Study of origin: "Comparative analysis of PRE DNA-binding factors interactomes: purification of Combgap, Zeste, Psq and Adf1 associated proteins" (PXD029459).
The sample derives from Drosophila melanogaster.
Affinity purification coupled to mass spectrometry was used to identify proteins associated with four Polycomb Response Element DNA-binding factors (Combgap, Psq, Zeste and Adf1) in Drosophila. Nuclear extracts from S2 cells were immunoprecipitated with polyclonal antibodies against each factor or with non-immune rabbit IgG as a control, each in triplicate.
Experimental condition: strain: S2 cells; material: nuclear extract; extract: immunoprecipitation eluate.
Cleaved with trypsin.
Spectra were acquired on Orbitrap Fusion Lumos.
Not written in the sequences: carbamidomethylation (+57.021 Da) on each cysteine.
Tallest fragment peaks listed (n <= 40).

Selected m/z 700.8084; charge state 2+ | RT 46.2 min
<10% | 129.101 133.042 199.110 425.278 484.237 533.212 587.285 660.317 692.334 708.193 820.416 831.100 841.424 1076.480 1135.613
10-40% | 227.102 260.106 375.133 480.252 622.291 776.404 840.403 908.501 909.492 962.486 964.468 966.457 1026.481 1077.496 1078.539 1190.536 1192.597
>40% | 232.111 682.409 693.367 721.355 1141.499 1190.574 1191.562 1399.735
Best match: CVDWM[Oxidation]GGVGFTR
P(correct): 90%
Modified residues: oxidation on M5 | Chemical formula: C60H89N17O18S2 | Monoisotopic mass: 1399.6013 Da | Error: +0.7 ppm | Backbone bonds with an ion: 5 of 11 | Measured neutral mass: 1399.602 Da
Annotated peaks:
ion	m/z
y10	1141.50
y7	693.37
a2	232.11
y9	1026.48
y8	840.40
b3	375.13
y8-CH4SO	776.40
y4	480.25
b2	260.11
y9-CH4SO	962.49
a1	133.04
Probable co-eluting peptide: KEPLTLPEPEGSVVTMNEK/3 at m/z 700.03, with b6 682.41, y6 721.36, y7 820.42, b8 908.50, y11 1190.57